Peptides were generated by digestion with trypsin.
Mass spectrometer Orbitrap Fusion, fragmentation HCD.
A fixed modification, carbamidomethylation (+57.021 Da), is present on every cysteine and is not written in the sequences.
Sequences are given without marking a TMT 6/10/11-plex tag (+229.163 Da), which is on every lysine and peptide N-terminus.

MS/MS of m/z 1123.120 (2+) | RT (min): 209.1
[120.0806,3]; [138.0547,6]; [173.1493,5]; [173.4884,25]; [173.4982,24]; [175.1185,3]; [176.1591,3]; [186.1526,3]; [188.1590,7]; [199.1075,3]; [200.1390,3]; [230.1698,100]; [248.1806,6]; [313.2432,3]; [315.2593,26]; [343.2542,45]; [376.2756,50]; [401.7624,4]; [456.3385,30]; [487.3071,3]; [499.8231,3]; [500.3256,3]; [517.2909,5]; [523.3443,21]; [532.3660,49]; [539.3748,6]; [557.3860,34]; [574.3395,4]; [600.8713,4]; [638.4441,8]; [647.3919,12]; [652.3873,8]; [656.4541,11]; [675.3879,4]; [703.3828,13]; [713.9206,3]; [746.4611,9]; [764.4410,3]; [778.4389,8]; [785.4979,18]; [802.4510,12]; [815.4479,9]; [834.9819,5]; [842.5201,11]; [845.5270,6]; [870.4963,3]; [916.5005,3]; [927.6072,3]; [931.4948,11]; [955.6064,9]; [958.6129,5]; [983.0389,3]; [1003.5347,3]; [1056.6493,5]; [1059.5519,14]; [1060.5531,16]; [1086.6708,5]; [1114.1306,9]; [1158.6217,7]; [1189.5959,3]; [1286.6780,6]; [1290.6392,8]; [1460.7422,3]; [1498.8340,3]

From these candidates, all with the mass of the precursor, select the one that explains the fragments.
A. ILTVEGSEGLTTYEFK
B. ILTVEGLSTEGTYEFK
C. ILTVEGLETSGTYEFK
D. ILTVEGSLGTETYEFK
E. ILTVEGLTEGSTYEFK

E, ILTVEGLTEGSTYEFK. b and y ion matches: 12 for A, 14 for B, 15 for C, 12 for D and 18 for E.

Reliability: 0.99
Fragment annotation: immonium F (120.0806), intact tag (230.1698), a1 (315.2593), b1 (343.2542), y1 (376.2756), b2 (456.3385), y2 (523.3443), b3-H2O (539.3748), b3 (557.3860), b4-H2O (638.4441), y3 (652.3873), b4 (656.4541), b5 (785.4979), y4 (815.4479), b6 (842.5201), y5 (916.5005), a7 (927.6072), b7 (955.6064), y6 (1003.5347), b8 (1056.6493), y7 (1060.5531), y8 (1189.5959), y9 (1290.6392), y11 (1460.7422)